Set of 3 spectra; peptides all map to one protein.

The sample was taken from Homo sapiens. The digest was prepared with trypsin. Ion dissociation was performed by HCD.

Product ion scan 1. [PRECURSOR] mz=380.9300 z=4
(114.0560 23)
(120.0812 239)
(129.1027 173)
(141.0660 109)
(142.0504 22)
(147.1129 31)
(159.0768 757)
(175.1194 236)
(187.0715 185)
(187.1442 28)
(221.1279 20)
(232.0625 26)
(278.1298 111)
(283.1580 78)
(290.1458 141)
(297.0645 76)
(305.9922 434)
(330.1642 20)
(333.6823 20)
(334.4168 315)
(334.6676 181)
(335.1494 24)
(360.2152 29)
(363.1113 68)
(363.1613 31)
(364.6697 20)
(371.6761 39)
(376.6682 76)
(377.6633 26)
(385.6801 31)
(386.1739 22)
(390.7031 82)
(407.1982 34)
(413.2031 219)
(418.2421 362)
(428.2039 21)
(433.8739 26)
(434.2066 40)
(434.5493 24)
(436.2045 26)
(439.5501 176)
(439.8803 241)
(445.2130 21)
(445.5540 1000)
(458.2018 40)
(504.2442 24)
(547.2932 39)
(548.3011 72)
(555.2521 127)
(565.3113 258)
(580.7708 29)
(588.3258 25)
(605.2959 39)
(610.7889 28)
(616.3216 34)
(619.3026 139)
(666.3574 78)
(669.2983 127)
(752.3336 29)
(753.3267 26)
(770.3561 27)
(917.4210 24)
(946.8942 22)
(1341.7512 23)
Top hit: DAPGREDNTFKDR, 90%
Assignments: y1 +R 175.1194, y2 +D 290.1458, y3 +K 418.2421, y4 +F 565.3113, y4²⁺ 283.1580, y5 +T 666.3574, y5²⁺ 333.6823, y6²⁺ +N 390.7031, y10²⁺ 619.3026, y10³⁺ 413.2031, y11³⁺ +P 445.5540, y11⁴⁺ 334.4168, b2 +DA 187.0715, y10-NH3²⁺ 610.7889, a2 159.0768, GRED internal 458.2018, PGRED internal 555.2521, PGREDN internal 669.2983, imm(F) 120.0812, y11⁴⁺ M+1 334.6676

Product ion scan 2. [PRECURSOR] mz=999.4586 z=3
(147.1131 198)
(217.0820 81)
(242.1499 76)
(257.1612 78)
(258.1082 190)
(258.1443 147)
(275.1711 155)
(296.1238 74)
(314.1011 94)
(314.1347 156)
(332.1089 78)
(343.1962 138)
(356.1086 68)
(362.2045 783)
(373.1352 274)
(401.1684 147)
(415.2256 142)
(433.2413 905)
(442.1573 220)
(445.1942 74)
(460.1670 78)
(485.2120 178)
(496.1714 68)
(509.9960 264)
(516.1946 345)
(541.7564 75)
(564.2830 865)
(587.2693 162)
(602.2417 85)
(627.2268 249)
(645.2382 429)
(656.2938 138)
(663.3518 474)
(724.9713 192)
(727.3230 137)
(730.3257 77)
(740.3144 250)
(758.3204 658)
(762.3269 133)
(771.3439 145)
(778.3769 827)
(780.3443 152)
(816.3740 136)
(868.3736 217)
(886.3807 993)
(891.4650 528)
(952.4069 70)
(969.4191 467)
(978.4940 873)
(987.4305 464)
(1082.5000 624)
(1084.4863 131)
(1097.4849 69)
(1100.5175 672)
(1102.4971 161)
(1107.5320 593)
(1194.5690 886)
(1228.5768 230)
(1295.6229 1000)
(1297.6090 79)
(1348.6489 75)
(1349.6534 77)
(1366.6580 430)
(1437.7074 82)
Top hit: PSESDELQTIQEDSAATSESLDVMASQK, 99%
Assignments: y1 +K 147.1131, y2 +Q 275.1711, y3 +S 362.2045, y4 +A 433.2413, y5 +M 564.2830, y6 +V 663.3518, y7 +D 778.3769, y8 +L 891.4650, y9 +S 978.4940, y10 +E 1107.5320, y11 +S 1194.5690, y12 +T 1295.6229, y13 +A 1366.6580, b3 +PSE 314.1347, b4 +S 401.1684, b5 +D 516.1946, b6 +E 645.2382, b7 +L 758.3204, b8 +Q 886.3807, b9 +T 987.4305, b10 +I 1100.5175, b11 +Q 1228.5768, y2-H2O 257.1612, y2-NH3 258.1443, y13-H2O 1348.6489, b3-H2O 296.1238, b6-H2O 627.2268, b7-H2O 740.3144, b8-H2O 868.3736, b9-H2O 969.4191, b10-H2O 1082.5000, a7 730.3257, SE internal 217.0820, LQ internal 242.1499, QE internal 258.1082, ESD-H2O internal 314.1011, ESD internal 332.1089, LQT internal 343.1962, QED internal 373.1352, SDEL internal 445.1942, QEDS internal 460.1670, y13-H2O M+1 1349.6534

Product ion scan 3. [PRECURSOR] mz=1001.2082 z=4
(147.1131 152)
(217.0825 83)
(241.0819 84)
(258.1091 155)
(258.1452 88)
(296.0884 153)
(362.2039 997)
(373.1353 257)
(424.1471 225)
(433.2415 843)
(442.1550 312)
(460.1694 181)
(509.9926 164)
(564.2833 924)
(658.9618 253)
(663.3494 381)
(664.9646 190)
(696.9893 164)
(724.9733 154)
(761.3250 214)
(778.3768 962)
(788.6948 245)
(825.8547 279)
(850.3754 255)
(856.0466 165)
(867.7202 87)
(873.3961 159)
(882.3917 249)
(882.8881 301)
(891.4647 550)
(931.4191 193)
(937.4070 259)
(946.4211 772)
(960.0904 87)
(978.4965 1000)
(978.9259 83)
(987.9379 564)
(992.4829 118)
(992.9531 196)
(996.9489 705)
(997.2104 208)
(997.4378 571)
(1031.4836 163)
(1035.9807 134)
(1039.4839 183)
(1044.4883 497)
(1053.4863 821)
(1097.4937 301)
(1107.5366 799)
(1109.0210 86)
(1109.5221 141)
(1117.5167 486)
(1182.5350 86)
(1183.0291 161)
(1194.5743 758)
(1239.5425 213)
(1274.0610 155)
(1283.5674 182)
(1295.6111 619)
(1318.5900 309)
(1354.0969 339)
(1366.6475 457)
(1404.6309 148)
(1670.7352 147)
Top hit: EDNTFKDRPSESDELQTIQEDSAATSESLDVMASQK, 99%
Assignments: y1 +K 147.1131, y3 +SQ 362.2039, y4 +A 433.2415, y5 +M 564.2833, y6 +V 663.3494, y7 +D 778.3768, y8 +L 891.4647, y9 +S 978.4965, y10 +E 1107.5366, y11 +S 1194.5743, y12 +T 1295.6111, y13 +A 1366.6475, b4 460.1694, b13²⁺ 761.3250, b14²⁺ +E 825.8547, b15²⁺ +L 882.3917, b16²⁺ +Q 946.4211, b17²⁺ +T 996.9489, b17³⁺ 664.9646, b18²⁺ +I 1053.4863, b19²⁺ +Q 1117.5167, b21²⁺ +ED 1239.5425, b23²⁺ +SA 1318.5900, b24²⁺ +A 1354.0969, b25²⁺ +T 1404.6309, y2-NH3 258.1452, b4-H2O 442.1550, b15-H2O²⁺ 873.3961, b16-H2O²⁺ 937.4070, b17-H2O²⁺ 987.9379, b18-H2O²⁺ 1044.4883, b22-H2O²⁺ 1274.0610, a2 217.0825, QE internal 258.1091, QED internal 373.1353, b15²⁺ M+1 882.8881

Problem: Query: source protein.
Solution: Myelin basic protein (MBP, P02686).

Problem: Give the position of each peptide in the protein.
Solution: DAPGREDNTFKDR (98-110), EDNTFKDRPSESDELQTIQEDSAATSESLDVMASQK (103-138), PSESDELQTIQEDSAATSESLDVMASQK (111-138).

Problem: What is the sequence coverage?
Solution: 13% of the sequence (41 out of 304 residues).